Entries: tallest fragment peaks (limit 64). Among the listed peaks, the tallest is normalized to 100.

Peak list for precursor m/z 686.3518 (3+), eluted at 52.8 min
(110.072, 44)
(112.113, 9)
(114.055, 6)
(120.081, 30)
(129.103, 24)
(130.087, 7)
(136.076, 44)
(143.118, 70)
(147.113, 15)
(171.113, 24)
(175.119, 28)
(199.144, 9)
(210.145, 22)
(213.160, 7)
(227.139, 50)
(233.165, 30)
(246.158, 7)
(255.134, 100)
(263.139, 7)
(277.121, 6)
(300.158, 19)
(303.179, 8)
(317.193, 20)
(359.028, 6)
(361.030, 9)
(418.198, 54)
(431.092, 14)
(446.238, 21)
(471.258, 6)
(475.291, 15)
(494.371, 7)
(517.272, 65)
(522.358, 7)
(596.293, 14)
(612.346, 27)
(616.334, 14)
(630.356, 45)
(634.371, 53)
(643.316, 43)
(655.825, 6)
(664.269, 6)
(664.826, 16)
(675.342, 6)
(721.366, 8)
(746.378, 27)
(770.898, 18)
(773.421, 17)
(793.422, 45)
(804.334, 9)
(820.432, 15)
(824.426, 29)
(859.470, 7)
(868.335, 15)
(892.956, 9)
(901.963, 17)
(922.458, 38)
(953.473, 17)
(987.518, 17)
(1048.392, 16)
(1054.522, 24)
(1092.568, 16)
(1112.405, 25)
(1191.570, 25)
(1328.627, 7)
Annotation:
b(2): 255.134
b(4): 517.272
b(3): 418.198
a(2): 227.139
immonium Y: 136.076
immonium H: 110.072
y(8): 824.426
y(6): 612.346
y(11): 1191.570
y(1)-H2O: 129.103
y(10): 1054.522
y(14)++: 770.898
y(9): 953.473
y(16)++: 901.963
y(12)++: 664.826
y(15)++: 820.432
y(1): 147.113
y(5): 475.291
y(11)++: 596.293
b(5): 616.334
y(16)-H2O++: 892.956
internal VV: 199.144
a(1): 112.113
y(13)++: 721.366
y(12): 1328.627
internal YV: 263.139
y(1)-NH3: 130.087
internal VI: 213.160
y(12)-H2O++: 655.825
Plausible peptides: {"[+26.0157]-IDYVVIHHTEPDHAGSLK": "85%", "another sequence or form": "15%"}
Modifications: an acetaldehyde adduct on the N-terminus | Precursor error: -2.0 ppm | Explained intensity: 49% | Bond coverage: 12 of 17

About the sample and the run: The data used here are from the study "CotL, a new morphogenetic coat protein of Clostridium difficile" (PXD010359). The analysed material came from Clostridioides difficile 630. The sample: strain: 630; material: spores; extract: total spore proteins, urea 8 M. Protein digestion was performed with trypsin. Instrument used: Q Exactive HF. Fragmentation used: HCD.